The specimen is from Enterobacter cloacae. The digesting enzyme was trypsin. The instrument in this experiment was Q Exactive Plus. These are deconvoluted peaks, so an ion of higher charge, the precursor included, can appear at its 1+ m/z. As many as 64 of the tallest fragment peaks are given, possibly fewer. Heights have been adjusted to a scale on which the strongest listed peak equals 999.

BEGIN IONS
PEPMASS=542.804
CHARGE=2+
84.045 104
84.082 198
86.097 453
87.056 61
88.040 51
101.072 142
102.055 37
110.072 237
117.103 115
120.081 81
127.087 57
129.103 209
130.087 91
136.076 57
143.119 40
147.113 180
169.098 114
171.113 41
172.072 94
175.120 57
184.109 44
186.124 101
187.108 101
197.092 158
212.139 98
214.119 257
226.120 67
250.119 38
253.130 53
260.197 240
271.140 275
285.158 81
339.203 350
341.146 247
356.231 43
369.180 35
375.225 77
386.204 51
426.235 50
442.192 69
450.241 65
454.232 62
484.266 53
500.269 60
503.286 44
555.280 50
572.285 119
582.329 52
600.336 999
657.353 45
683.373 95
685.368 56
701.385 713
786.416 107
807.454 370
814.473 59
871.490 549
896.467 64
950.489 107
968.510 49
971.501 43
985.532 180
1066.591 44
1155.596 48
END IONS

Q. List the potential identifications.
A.
- VNGLTPQDLK, 99%

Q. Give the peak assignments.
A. 84.045 [Imm-Q-NH3]; 84.082 [Imm-K-NH3]; 86.097 [Imm-L/I]; 87.056 [Imm-N]; 88.040 [Imm-D]; 101.072 [Imm-Q]; 129.103 [y1-H2O]; 130.087 [y1-NH3]; 143.119 [GL-CO internal]; 147.113 [y1]; 171.113 [GL internal]; 172.072 [NG internal]; 186.124 [a2]; 197.092 [b2-NH3]; 214.119 [b2]; 226.120 [PQ internal]; 253.130 [b3-H2O]; 260.197 [y2]; 271.140 [b3]; 285.158 [NGL internal]; 341.146 [PQD internal]; 375.225 [y3]; 386.204 [NGLT internal]; 442.192 [TPQD internal]; 454.232 [PQDL internal]; 484.266 [y9-H2O 2+]; 503.286 [y4]; 582.329 [b6]; 600.336 [y5]; 683.373 [y6-H2O]; 701.385 [y6]; 814.473 [y7]; 871.490 [y8]; 968.510 [y9-NH3]; 985.532 [y9]